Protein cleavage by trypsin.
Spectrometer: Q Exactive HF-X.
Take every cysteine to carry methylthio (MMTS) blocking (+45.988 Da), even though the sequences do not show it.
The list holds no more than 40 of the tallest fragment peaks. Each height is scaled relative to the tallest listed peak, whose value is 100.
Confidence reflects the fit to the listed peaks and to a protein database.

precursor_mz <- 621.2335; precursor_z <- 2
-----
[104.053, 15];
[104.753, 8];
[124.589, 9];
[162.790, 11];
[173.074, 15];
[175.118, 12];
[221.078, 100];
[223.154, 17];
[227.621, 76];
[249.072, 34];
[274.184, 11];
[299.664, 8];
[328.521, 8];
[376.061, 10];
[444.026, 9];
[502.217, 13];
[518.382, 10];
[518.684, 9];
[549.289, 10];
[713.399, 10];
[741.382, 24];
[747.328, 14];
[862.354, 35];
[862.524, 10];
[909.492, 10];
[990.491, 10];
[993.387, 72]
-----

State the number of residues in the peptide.
Number of residues: 10.

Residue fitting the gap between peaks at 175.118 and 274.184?
Gap: 99.066 | Match: valine (V) | Residue mass: 99.068

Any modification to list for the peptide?
No, none.

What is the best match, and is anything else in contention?
CVMDDDNEVR [near certain]

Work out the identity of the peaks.
104.053,M immonium
175.118,y(1)
221.078,a(2)
249.072,b(2)
274.184,y(2)
747.328,y(6)
862.354,y(7)
993.387,y(8)

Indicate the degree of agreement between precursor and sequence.
Calc. m/z 621.2334, error +0.2 ppm.

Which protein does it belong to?
Coatomer subunit gamma-1 (COPG1, Q9Y678), residues 516 to 525.